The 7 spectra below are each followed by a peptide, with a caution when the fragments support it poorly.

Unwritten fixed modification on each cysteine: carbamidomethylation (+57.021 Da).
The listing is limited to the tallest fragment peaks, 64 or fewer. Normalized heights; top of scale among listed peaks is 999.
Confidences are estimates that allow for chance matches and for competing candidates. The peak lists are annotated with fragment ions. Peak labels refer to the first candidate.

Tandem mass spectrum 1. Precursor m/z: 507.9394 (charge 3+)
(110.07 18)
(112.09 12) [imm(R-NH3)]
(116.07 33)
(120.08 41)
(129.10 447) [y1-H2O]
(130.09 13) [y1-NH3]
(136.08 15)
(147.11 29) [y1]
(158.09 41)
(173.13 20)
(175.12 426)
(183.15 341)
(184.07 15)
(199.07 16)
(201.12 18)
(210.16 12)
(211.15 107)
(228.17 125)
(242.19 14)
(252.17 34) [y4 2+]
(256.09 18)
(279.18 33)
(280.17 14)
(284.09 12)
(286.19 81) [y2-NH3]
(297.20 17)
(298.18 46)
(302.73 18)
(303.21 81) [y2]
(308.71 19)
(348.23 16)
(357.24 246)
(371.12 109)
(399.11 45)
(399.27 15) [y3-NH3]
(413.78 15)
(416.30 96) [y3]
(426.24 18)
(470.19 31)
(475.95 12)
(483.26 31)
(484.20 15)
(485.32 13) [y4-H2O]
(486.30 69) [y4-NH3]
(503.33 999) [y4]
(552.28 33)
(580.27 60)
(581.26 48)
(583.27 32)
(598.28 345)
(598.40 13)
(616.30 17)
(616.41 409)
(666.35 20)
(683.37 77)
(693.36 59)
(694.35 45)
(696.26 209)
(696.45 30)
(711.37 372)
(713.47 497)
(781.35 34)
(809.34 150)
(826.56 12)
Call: KEMM[Oxidation]QIIESLRK
Confidence in the match: weak
Alternatives: KEM[Oxidation]MQIEISLRK - very weak; KEM[Oxidation]MQIIESLRK - very weak

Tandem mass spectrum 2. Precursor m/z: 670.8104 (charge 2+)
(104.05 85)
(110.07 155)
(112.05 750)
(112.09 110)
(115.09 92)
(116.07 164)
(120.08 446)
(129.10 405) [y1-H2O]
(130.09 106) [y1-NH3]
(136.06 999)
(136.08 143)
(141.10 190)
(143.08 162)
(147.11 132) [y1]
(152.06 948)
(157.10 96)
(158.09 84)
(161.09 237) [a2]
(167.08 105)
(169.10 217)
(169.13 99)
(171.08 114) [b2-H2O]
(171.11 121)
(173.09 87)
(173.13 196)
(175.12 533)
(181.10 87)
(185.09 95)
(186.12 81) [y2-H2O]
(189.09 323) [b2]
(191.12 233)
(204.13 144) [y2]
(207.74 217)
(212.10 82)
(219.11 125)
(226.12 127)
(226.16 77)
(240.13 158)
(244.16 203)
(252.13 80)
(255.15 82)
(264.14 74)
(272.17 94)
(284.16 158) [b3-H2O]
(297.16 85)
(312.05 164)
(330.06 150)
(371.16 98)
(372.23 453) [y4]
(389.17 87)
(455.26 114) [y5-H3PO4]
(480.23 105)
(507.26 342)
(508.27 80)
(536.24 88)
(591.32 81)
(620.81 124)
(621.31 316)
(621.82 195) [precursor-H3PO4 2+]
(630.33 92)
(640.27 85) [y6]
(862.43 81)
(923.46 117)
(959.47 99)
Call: TSLGGDGLST[Phospho]PAGK
Confidence in the match: moderate
Alternatives: TSLGGDGLS[Phospho]TPAGK - very weak
Positional isomers that this scan does not fully resolve.

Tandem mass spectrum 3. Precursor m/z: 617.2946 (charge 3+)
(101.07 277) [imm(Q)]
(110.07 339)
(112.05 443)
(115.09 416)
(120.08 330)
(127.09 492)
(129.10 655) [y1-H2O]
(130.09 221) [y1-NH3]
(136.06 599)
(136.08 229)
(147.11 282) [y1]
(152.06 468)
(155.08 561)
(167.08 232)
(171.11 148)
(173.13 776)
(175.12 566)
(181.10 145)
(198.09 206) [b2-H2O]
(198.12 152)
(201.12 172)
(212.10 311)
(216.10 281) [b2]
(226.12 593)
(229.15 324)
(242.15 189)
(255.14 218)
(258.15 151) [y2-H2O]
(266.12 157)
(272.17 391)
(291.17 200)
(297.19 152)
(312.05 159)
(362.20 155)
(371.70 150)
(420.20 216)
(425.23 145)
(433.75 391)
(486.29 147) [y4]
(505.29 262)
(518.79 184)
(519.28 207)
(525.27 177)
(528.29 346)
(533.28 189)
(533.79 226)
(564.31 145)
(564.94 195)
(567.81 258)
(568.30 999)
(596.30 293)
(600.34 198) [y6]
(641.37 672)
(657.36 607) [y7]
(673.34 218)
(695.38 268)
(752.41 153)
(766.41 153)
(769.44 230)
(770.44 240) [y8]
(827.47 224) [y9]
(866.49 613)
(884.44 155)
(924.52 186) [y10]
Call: SQSTVS[Phospho]QAGPGLGGGPLEK
Confidence in the match: very weak
Alternatives: SQS[Phospho]TVSQAGPGLGGGPLEK - very weak; SQST[Phospho]VSQAGPGLGGGPLEK - very weak; S[Phospho]QSTVSQAGPGLGGGPLEK - very weak
Positional isomers that this scan does not fully resolve.

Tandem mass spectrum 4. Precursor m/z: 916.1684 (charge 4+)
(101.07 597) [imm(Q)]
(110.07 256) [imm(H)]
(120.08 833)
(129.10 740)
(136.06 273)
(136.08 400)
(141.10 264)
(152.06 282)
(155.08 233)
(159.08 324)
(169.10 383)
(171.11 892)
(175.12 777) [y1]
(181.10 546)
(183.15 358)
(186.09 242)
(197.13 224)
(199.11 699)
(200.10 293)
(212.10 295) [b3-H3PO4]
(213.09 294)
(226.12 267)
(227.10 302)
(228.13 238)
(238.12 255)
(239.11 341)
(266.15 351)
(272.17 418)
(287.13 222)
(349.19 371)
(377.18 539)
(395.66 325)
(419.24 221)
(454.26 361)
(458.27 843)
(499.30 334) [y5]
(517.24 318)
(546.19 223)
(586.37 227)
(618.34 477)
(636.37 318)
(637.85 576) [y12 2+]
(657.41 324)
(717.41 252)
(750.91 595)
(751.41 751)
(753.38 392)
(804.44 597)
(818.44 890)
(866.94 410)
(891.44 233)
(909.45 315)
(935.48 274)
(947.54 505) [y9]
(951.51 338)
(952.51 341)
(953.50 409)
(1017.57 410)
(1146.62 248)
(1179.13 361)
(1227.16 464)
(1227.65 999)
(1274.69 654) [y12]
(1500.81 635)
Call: AAS[Phospho]AHPQDSGQGQQQGPGSTGTAGMPTEPTLHGAPVR
Confidence in the match: very weak
Alternatives: AASAHPQDS[Phospho]GQGQQQGPGSTGTAGMPTEPTLHGAPVR - very weak
Positional isomers that this scan does not fully resolve.

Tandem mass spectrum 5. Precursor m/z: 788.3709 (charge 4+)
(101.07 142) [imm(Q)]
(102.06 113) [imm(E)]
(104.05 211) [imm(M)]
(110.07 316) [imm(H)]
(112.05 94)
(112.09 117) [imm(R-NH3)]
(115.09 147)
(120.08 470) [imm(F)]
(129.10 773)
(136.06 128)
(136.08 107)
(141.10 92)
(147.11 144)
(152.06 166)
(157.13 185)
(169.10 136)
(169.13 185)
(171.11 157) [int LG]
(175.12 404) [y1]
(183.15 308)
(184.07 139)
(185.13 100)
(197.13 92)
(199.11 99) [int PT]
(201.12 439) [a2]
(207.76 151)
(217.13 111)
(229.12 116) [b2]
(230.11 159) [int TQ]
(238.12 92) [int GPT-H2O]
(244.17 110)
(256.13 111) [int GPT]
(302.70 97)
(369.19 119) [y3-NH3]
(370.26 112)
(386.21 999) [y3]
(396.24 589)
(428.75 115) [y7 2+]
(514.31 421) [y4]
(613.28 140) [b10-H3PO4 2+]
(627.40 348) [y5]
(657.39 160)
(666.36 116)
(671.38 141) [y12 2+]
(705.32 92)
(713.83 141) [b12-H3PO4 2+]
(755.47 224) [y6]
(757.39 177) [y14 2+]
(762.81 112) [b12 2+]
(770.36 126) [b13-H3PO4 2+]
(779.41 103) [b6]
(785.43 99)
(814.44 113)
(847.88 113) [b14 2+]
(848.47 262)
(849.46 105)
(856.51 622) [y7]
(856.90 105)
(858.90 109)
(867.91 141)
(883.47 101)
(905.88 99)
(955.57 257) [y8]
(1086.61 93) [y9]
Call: DLEHRKS[Phospho]FDDSNLGDGPTMVTQLKPNR
Confidence in the match: strong
Alternatives: DLEHRKSFDDS[Phospho]NLGDGPTMVTQLKPNR - very weak
Positional isomers that this scan does not fully resolve.
Mods: phosphorylation on S7; Formula: C129H209N40O48PS; Calculated mass: 3149.4601 Da

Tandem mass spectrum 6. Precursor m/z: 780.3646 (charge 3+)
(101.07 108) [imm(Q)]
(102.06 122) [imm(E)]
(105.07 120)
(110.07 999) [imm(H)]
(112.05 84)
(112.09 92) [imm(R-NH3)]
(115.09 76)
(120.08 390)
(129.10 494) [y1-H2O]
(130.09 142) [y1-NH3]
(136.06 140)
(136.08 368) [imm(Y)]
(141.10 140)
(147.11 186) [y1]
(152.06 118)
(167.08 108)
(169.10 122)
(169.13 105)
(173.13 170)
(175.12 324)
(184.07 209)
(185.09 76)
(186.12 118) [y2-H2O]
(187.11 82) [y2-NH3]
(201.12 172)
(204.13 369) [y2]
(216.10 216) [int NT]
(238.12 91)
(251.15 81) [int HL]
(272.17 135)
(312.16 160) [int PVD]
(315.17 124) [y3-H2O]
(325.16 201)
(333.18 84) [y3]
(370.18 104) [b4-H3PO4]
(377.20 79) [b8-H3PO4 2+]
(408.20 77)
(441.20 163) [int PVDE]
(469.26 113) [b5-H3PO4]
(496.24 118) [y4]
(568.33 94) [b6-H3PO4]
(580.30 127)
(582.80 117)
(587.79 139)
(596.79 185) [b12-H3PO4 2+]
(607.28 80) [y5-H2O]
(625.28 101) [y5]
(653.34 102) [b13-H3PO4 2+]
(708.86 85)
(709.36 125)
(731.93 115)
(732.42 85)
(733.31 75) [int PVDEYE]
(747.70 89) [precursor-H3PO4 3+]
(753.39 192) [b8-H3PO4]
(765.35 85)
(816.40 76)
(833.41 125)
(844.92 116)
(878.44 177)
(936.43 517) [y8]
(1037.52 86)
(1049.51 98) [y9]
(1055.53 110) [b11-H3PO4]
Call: RSGS[Phospho]VVQGNTSHLPVDEYEGK
Confidence in the match: weak
Alternatives: RS[Phospho]GSVVQGNTSHLPVDEYEGK - very weak
Positional isomers that this scan does not fully resolve.

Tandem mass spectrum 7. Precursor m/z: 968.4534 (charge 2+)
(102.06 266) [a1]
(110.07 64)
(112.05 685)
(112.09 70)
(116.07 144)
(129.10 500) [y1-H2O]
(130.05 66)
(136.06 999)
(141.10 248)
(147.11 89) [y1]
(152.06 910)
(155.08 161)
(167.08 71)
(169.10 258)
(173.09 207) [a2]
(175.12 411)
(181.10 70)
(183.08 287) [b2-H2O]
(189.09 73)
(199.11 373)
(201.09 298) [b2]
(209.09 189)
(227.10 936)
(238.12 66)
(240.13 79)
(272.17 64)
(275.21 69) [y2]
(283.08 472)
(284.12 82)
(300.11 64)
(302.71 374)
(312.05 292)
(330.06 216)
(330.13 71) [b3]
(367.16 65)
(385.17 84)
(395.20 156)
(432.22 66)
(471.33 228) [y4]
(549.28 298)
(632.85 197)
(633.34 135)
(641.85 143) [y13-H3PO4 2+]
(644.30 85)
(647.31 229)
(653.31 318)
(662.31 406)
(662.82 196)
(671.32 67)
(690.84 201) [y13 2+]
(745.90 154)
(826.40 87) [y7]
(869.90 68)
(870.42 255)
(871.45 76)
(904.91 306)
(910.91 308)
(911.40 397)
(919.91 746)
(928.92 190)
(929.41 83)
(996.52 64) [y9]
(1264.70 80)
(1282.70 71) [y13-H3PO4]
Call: EAEPEPASEVASTS[Phospho]PVKK
Confidence in the match: weak
Alternatives: EAEPEPASEVAS[Phospho]TSPVKK - very weak; EAEPEPASEVAST[Phospho]SPVKK - very weak
Positional isomers that this scan does not fully resolve.

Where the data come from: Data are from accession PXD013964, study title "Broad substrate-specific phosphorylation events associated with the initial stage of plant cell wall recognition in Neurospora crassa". Sample source (organism): Neurospora crassa. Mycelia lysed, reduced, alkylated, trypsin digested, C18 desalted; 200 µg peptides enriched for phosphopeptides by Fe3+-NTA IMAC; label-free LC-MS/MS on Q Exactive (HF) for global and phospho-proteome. Peptides were produced with trypsin as the protease.